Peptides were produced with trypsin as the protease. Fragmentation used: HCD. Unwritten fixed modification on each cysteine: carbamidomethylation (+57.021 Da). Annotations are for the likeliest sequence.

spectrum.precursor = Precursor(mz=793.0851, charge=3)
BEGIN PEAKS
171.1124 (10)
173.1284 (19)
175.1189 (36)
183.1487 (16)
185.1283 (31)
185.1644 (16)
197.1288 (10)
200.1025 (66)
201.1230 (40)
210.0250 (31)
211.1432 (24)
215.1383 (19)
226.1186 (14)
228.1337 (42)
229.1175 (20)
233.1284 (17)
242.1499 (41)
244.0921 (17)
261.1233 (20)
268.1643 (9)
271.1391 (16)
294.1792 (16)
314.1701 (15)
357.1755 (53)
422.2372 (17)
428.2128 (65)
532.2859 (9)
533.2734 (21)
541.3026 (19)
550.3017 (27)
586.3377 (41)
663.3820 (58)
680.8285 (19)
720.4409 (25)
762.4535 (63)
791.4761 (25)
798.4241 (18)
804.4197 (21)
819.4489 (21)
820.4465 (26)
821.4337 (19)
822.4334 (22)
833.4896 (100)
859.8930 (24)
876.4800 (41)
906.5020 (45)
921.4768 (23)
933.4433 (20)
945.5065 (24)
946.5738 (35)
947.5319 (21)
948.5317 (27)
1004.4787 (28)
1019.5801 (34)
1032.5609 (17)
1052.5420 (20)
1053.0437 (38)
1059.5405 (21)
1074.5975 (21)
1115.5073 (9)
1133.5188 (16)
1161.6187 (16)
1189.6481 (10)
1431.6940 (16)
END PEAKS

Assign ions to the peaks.
833.4896 is y7 | 428.2128 is b4 | 762.4535 is y6 | 663.3820 is y5 | 357.1755 is b3 | 228.1337 is b2 | 586.3377 is y11-18^2 | 242.1499 is GAL internal | 946.5738 is y8 | 550.3017 is y4 | 945.5065 is b8 | 1059.5405 is b9 | 533.2734 is y4-17 | 541.3026 is b5 | 680.8285 is b12^2 | 798.4241 is b7 | 422.2372 is y3 | 244.0921 is DGA internal | 1431.6940 is b13 | 294.1792 is y2 | 314.1701 is IEA internal | 1189.6481 is y11 | 532.2859 is y4-18

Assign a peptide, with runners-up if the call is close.
[Carbamyl]-AIEALKEFNEDGALAVLQQFK, 99%

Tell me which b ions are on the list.
b2, b3, b4, b5, b7, b8, b9, b12 and b13.

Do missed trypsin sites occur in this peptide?
1 (after K6).

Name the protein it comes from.
Heterogeneous nuclear ribonucleoprotein Q (SYNCRIP, O60506), residues 61 to 81.